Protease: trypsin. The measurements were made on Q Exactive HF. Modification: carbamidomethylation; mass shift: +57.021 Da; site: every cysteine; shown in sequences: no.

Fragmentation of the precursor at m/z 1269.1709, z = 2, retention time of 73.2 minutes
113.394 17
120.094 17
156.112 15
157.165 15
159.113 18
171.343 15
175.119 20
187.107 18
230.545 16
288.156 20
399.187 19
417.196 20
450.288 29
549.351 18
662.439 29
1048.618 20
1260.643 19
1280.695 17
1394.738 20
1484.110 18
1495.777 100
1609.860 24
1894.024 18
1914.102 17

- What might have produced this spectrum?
  SVTELNGDIITNTMTLGDIVFKR
Est. probability: 99%

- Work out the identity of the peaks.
  159.113 a2, 175.119 y1, 187.107 b2, 288.156 b3, 399.187 b4-H2O, 417.196 b4, 450.288 y3, 549.351 y4, 662.439 y5, 1048.618 y9, 1260.643 prec-NH3++, 1280.695 y11, 1394.738 y12, 1495.777 y13, 1894.024 y17

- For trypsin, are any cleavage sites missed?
  1, after K22.

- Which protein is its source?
  Fatty acid-binding protein, liver (FABP1, P07148), residues 100 to 122 (other genes whose proteins hold it: 1).

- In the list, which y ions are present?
  y1, y3, y4, y5, y9, y11, y12, y13 and y17.